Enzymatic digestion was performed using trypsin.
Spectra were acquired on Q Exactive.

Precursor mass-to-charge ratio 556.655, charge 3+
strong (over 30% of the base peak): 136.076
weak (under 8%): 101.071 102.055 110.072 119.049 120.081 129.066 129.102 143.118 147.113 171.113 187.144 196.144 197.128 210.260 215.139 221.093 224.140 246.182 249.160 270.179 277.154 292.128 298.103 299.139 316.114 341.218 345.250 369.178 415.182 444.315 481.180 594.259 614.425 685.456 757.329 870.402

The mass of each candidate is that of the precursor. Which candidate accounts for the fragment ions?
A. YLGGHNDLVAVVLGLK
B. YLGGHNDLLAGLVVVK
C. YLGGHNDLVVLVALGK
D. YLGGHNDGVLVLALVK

Choice B (YLGGHNDLLAGLVVVK).

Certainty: high, 99%
Fragment assignments:
imm Y 136.076
a2 249.160
int LG-CO 143.118
y1 147.113
y7 685.456
y1-H2O 129.102
y6 614.425
imm H 110.072
int AG-CO 101.071
y2 246.182
b7 757.329
y3 345.250
int AGLV 341.218
b8 870.402
int LG 171.113
int AG 129.066
b2 277.154
y4 444.315